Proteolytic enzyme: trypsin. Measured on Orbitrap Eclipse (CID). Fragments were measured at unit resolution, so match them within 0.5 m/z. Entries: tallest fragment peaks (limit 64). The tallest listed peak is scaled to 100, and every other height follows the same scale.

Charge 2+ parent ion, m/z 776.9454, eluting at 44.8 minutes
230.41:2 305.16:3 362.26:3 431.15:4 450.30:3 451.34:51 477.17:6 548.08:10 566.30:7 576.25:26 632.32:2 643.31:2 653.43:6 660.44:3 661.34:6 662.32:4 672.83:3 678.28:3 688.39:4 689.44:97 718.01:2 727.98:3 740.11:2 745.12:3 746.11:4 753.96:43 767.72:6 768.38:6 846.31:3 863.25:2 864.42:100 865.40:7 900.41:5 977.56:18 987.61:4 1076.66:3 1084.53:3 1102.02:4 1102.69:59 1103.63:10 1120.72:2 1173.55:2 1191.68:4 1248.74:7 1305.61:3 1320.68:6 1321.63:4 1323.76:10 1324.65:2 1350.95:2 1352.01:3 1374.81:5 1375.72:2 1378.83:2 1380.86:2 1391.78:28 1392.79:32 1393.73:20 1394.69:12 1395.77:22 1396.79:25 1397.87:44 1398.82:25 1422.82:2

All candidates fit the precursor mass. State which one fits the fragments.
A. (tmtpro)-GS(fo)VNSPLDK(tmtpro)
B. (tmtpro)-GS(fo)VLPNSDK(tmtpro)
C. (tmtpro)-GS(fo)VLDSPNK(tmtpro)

B.

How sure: good
What each peak is: 451.34 -> y1 | 566.30 -> y2 | 653.43 -> y3 | 864.42 -> y5 | 977.56 -> y6 | 1076.66 -> y7 | 1191.68 -> y8 | 362.26 -> b1 | 477.17 -> b2 | 576.25 -> b3 | 689.44 -> b4 | 900.41 -> b6 | 987.61 -> b7 | 1102.69 -> b8 | 1173.55 -> y8-H2O | 1084.53 -> b8-H2O | 548.08 -> a3 or y2-H2O | 865.40 -> y5 isotope | 1103.63 -> b8 isotope